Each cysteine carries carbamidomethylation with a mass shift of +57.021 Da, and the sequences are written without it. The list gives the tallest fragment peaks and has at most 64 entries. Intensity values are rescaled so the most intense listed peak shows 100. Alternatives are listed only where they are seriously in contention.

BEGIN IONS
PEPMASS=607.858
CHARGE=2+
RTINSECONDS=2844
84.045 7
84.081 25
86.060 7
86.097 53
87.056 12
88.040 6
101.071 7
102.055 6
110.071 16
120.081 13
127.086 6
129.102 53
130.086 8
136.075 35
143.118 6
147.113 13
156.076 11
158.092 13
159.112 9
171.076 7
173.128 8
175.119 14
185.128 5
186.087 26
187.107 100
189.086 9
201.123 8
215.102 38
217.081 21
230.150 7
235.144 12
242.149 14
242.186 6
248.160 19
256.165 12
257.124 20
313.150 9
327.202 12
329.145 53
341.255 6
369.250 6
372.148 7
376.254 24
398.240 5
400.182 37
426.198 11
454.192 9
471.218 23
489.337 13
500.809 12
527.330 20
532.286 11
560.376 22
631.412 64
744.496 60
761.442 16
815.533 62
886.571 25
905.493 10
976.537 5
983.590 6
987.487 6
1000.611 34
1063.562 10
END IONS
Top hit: DVNAAIAAIKTK
Confidence: 99%
Mods: none; Molecular formula: C53H95N15O17; Explained intensity: 73%; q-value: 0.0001; Order not shown by the fragments: D1-V2
Matched peaks: imm(K-NH3) 84.081 | imm(L/I) 86.097 | imm(N) 87.056 | a1 88.040 | y1-H2O 129.102 | y1-NH3 130.086 | y1 147.113 | internal-NA-CO 158.092 | internal-AI 185.128 | internal-NA 186.087 | a2 187.107 | b2 215.102 | y2-H2O 230.150 | internal-IK 242.186 | y2 248.160 | internal-AAI 256.165 | internal-NAA 257.124 | internal-AAIA 327.202 | b3 329.145 | internal-IAAI 369.250 | y3 376.254 | b4 400.182 | b5-NH3 454.192 | b5 471.218 | y4 489.337 | y10²⁺ 500.809 | y5 560.376 | y6 631.412 | y7 744.496 | y8 815.533 | y9 886.571 | y10-NH3 983.590 | y10 1000.611

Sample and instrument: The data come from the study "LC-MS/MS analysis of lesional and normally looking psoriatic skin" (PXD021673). Organism: Homo sapiens. Sample conditions: material: healthy skin; clinical group: healthy volunteer. The peptides result from digestion with trypsin. Spectra were recorded on Q Exactive using HCD fragmentation.